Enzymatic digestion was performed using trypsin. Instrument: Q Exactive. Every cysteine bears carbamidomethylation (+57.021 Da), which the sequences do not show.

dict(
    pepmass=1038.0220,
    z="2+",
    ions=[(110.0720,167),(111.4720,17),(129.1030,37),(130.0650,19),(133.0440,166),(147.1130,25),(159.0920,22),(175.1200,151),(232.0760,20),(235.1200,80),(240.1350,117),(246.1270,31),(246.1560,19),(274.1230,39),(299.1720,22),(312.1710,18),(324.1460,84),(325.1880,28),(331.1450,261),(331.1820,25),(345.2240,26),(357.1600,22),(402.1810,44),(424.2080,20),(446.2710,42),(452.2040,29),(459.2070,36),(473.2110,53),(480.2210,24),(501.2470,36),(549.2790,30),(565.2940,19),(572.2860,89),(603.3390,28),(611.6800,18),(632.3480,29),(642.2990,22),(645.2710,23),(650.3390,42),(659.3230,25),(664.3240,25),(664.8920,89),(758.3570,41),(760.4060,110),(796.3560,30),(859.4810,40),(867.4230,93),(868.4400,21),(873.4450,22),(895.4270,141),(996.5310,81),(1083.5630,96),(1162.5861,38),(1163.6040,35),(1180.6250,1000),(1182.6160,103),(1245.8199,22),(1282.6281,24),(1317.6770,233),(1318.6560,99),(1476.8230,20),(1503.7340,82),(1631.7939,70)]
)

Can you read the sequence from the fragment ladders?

Precursor m/z 1038.0220, charge 2+, neutral mass 2074.029 Da.

y ions in order from the C-terminus, measured from water plus a proton (19.018):
y1 175.1200: +156.1022 = R
y2 246.1560: +71.0360 = A
y3 345.2240: +99.0680 = V
y4 446.2710: +101.0470 = T
y5 632.3480: +186.0770 = W
y6 760.4060: +128.0580 = Q
y7 859.4810: +99.0750 = V
y8 996.5310: +137.0500 = H
y9 1083.5630: +87.0320 = S
y10 1180.6250: +97.0620 = P
y11 1317.6770: +137.0520 = H
MH+ exceeds the last y ion by 757.36, corresponding to residues not identified by this step

b series, read from the N-terminus, beginning at a proton (1.007):
b? 331.1450: +330.1377 = residues not identified by this step
b? 501.2470: +170.1020 = a gap consistent with A + V, or G + L/I
b? 572.2860: +71.0390 = A
b? 758.3570: +186.0710 = W
b? 895.4270: +137.0700 = H

Combined: [gap 330.1377][gap 170.1020]AWHPSHVQWTVAR. These steps give only the mass of each gap.

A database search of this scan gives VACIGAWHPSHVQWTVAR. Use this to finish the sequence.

VAC[Carbamidomethyl] weighs 330.136, for the gap of 330.1377.
IG weighs 170.106, for the gap of 170.1020.
Its calculated mass is 2074.032 Da, and the precursor gives 2074.029.

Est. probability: 99%
Peak annotations:
mz,ion
175.1200,y1 +R
246.1560,y2 +A
345.2240,y3 +V
446.2710,y4 +T
632.3480,y5 +W
760.4060,y6 +Q
859.4810,y7 +V
996.5310,y8 +H
1083.5630,y9 +S
1180.6250,y10 +P
1317.6770,y11 +H
1503.7340,y12 +W
1631.7939,y14 +GA
331.1450,b3 +VAC
501.2470,b5 +IG
572.2860,b6 +A
758.3570,b7 +W
895.4270,b8 +H
1163.6040,y10-NH3
650.3390,y11-H2O++
867.4230,a8
232.0760,internal-AC
235.1200,internal-HP
246.1270,internal-CI-CO
274.1230,internal-CI
324.1460,internal-WH
402.1810,internal-ACIG
452.2040,internal-GAWH
459.2070,internal-HPSH
549.2790,internal-PSHVQ
110.0720,imm. H
133.0440,imm. C(cam)
159.0920,imm. W